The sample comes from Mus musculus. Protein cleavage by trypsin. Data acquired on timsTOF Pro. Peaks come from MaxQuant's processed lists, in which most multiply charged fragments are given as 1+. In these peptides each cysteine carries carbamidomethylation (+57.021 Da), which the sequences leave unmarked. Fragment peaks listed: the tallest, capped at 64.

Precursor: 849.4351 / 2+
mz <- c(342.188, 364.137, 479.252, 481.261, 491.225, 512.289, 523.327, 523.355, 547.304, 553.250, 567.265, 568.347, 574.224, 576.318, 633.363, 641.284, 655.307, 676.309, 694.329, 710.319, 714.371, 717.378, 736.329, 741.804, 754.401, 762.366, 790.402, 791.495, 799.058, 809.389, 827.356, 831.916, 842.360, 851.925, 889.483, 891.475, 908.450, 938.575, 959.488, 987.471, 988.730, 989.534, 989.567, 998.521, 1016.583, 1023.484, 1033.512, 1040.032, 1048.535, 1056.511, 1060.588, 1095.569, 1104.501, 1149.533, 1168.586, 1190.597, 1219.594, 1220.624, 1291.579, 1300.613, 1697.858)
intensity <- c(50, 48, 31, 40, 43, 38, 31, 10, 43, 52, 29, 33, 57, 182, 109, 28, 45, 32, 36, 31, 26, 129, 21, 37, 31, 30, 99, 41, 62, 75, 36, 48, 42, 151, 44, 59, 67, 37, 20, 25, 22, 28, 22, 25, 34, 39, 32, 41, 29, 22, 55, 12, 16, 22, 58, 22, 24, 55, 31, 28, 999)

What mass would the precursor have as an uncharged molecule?
1696.856 Da, which is the difference m/z − 1.00728 multiplied by 2.

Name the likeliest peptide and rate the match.
TYK(+86.04)CAVVDVPFGGAK
Chance of being right: 90%

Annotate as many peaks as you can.
y6: 576.318
y8: 790.402
y9: 889.483
y13^2+: 717.378
b3: 479.252
b5: 710.319
b6: 809.389
b7: 908.450
b8: 1023.484
b10: 1219.594
parent: 1697.858

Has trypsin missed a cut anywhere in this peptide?
No missed cleavages.